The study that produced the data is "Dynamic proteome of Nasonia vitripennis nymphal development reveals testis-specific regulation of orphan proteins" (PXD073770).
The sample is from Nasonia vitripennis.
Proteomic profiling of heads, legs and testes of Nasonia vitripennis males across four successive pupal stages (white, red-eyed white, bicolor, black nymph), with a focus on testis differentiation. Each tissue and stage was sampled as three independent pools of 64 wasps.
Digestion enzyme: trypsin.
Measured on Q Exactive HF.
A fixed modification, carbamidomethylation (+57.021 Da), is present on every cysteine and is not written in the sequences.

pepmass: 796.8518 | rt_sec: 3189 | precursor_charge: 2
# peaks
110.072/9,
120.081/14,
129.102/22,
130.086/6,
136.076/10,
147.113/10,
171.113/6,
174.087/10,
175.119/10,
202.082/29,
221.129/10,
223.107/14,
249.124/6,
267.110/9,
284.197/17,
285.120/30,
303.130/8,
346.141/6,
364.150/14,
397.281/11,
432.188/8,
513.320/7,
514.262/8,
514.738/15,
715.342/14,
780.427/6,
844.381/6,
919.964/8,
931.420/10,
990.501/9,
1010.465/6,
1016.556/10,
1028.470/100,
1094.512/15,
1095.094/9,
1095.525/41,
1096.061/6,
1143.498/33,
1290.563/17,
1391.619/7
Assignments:
- 120.08: imm. F
- 129.10: y1-H2O
- 130.09: y1-NH3
- 136.08: imm. Y
- 147.11: y1
- 174.09: a2
- 202.08: b2
- 221.13: TF-CO internal
- 249.12: TF internal
- 285.12: b3-H2O
- 303.13: b3
- 346.14: TFD-H2O internal
- 364.15: TFD internal
- 432.19: b4-H2O
- 514.26: y4
- 514.74: y9(2+)
- 715.34: y6
- 844.38: y7
- 931.42: y8
- 1010.47: y9-H2O
- 1028.47: y9
- 1143.50: y10
- 1290.56: y11
- 1391.62: y12
Best hit: NSTFDPSESNFGYK
Estimated confidence: 90%
Elemental formula: C70H97N17O26
Theoretical neutral mass: 1591.6791 Da
Precursor mass error: +6.3 ppm
Intensity explained: 68%
Bond coverage: 9 of 13
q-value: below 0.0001
Neutral mass: 1591.689 Da
Stretches of unproven order: N1-S2, S9-N10, F11-Y13